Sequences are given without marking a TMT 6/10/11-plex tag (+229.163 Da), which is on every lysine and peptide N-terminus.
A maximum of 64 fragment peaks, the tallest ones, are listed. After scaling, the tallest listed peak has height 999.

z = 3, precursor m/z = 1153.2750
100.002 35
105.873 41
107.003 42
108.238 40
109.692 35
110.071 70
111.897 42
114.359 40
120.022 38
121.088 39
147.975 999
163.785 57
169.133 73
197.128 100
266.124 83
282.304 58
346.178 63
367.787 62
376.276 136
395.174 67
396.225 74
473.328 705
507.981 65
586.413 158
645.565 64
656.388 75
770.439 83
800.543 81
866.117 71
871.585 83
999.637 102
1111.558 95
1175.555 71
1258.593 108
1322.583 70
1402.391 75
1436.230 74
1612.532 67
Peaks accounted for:
m/z 473.328: y2
m/z 586.413: y3
m/z 376.276: y1
m/z 1258.593: b9-CH4SO
m/z 999.637: y7
m/z 1111.558: b8-CH4SO
m/z 770.439: b5
m/z 871.585: y6
m/z 800.543: y5
m/z 656.388: b4
m/z 1175.555: b8
m/z 1322.583: b9
m/z 110.071: imm H
Peptide matches:
1. ALNQNM(+15.99)EEM(+15.99)PVVFEDVTLHQATILPK - 0.90
Mods: oxidation on M6 and oxidation on M9
Theoretical neutral mass: 3456.8039 Da
Matched intensity: 43%
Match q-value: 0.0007
Order taken from the database: A1-Q4, M6-E8, P10-H19, T22-I23

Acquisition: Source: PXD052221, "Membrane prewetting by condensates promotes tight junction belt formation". Sample source (organism): Canis lupus familiaris. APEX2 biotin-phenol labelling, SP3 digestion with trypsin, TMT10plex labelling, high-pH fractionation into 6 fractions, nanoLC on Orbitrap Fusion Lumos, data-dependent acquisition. The sample: strain: MDCK-II. Proteins were digested with trypsin. Note that the instrument was Orbitrap Fusion Lumos.